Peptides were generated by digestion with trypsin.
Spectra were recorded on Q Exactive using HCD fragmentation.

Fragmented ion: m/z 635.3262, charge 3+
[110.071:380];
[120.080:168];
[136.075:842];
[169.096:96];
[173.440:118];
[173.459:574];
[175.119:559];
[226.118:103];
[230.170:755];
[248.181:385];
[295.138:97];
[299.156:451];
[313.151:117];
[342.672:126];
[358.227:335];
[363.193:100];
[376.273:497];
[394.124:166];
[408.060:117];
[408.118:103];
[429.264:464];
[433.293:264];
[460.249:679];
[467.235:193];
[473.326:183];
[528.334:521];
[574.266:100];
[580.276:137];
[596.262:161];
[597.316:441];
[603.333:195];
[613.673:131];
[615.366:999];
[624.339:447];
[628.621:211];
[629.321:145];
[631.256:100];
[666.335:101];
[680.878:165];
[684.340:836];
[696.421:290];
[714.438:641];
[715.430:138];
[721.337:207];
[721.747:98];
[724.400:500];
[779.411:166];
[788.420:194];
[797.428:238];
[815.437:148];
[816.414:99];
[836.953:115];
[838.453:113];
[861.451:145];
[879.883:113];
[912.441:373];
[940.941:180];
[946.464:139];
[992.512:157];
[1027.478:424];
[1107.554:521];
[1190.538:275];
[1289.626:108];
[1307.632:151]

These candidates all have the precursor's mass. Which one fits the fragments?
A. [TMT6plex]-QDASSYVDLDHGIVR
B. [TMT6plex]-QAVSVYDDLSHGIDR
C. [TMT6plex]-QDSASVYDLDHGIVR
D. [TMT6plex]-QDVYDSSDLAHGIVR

(B)
Series b and y, matched ions: 2 for A, 18 for B, 2 for C and 2 for D.

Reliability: high, 99%
Ions assigned:
m/z 110.071: imm H
m/z 136.075: imm Y
m/z 175.119: y1
m/z 230.170: tag ion
m/z 299.156: y5(2+)
m/z 342.672: y6(2+)
m/z 358.227: b1
m/z 394.124: internal YDD
m/z 429.264: b2
m/z 460.249: y4
m/z 528.334: b3
m/z 580.276: y5-NH3
m/z 597.316: y5
m/z 615.366: b4
m/z 629.321: precursor-H2O(3+)
m/z 666.335: y6-H2O
m/z 684.340: y6
m/z 696.421: b5-H2O
m/z 714.438: b5
m/z 779.411: y7-H2O
m/z 797.428: y7
m/z 912.441: y8
m/z 992.512: b7
m/z 1027.478: y9
m/z 1107.554: b8
m/z 1190.538: y10
m/z 1289.626: y11